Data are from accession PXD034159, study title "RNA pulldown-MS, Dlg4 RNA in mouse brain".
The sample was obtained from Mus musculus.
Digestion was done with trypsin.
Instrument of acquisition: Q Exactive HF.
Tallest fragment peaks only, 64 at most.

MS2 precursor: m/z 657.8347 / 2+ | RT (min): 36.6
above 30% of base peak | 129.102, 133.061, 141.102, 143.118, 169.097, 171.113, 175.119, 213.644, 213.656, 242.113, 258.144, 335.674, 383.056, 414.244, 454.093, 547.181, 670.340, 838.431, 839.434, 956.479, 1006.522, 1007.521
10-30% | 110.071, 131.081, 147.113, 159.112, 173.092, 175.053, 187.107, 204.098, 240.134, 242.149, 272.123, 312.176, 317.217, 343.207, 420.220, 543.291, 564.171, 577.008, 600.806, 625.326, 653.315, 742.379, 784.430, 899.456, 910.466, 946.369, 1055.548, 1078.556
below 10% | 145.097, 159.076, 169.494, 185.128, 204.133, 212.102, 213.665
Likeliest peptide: ATSVGDQLEAPAR (prob. 99%)
Modifications: none
Molecular formula: C54H91N17O21
Monoisotopic mass: 1313.6575 Da
Error: -2.0 ppm
Share of listed intensity explained: 17%
Bonds covered: 9 of 12
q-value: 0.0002
Neutral mass: 1313.655 Da
Order not fixed by the main ion series: A1-T2, Q7-L8, P11-A12
Annotated peaks: 175.119 = y1, 343.207 = y3, 414.244 = y4, 543.291 = y5, 784.430 = y7, 899.456 = y8, 956.479 = y9, 1055.548 = y10, 173.092 = b2, 242.113 = b3-H2O, 145.097 = a2